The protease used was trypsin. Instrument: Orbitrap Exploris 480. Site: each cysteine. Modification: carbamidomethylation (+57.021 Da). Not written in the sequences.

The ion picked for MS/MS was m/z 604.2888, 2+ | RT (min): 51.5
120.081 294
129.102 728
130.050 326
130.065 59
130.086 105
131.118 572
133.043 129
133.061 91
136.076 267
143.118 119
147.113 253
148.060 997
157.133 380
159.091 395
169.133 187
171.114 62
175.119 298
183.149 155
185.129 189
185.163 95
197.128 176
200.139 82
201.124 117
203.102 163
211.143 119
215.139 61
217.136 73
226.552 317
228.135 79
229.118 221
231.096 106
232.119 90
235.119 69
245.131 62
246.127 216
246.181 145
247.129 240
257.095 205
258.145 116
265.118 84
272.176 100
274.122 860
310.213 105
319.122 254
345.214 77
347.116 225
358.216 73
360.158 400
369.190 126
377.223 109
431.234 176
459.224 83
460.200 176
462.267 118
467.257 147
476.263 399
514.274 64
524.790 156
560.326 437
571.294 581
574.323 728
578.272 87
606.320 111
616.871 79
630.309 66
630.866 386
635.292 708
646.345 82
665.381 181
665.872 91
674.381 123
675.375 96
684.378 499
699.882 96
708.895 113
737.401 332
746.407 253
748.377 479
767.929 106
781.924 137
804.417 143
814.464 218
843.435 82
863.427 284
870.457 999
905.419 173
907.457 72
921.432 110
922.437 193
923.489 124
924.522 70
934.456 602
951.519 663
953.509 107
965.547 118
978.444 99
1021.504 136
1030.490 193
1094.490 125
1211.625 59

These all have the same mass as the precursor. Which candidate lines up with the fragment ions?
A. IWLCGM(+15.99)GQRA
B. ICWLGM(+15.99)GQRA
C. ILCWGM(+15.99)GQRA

(B)
The b and y ion matches total 5 for A, 9 for B and 5 for C.

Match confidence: confident
Assigned peaks: 133.043 Imm-C(cam), 159.091 Imm-W, 246.127 a(2), 274.122 b(2), 431.234 y(4), 459.224 y(8)-17(2+), 460.200 b(3), 514.274 y(5)-64, 571.294 y(6)-64, 578.272 y(5), 630.309 b(5), 635.292 y(6), 684.378 y(7)-64, 748.377 y(7), 870.457 y(8)-64, 934.456 y(8), 1030.490 y(9)-64, 1094.490 y(9)